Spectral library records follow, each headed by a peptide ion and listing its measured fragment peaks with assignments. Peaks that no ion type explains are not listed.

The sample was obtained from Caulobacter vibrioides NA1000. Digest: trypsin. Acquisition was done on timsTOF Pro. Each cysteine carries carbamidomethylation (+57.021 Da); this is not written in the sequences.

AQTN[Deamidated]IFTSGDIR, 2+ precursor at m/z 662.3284
288.201	9	y2
301.151	5	b3
399.148	7	b4-NH3
416.173	17	b4
529.261	9	b5
648.329	39	y6
653.823	17	precursor-NH3++
777.378	5	b7
795.399	100	y7
1023.514	35	y9
1124.555	45	y10
Match confidence: 0.99